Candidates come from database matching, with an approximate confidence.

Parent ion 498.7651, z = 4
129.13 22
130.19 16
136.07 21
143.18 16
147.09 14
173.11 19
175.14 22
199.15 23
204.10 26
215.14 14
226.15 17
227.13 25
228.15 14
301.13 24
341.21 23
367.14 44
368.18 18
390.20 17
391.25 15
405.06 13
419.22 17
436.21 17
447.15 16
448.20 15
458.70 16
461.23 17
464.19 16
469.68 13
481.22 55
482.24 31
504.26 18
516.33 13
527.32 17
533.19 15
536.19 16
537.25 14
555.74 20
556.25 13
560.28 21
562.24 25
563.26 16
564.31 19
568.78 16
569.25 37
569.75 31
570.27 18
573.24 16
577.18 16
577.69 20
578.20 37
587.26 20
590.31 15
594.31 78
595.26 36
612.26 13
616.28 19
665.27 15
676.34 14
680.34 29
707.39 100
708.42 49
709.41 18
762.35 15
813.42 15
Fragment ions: 147.09 [y1]; 204.10 [y2]; 367.14 [y3]; 481.22 [y4]; 594.31 [y5]; 707.39 [y6]; 461.23 [y8++]; 536.19 [b9++]; 813.42 [b14++]; 129.13 [y1-H2O]; 464.19 [y4-NH3]; 612.26 [b5-NH3]; 136.07 [imm Y]; 595.26 [y5 isotope]; 708.42 [y6 isotope]
Proposed sequence: EENKKQEANTILLNYGK [0.99]
Mods: none
Chemical formula: C86H142N24O30
Precursor error: -0.5 ppm
Share of listed intensity explained: 36%
Protein match: Fungal lipase-type domain-containing protein (Tery_3825, Q10Y05)
Position in protein: 496-512
Neutral mass: 1991.031 Da

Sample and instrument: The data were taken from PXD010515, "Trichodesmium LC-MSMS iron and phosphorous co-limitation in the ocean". Taxon: Trichodesmium erythraeum IMS101. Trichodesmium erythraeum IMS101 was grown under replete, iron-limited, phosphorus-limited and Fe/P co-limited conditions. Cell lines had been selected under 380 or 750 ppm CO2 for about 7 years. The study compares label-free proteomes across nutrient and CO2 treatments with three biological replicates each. Experimental condition: strain: IMS101. Proteins were proteolysed with trypsin. The instrument used was Orbitrap Fusion. Fragment m/z values are accurate only to about 0.5.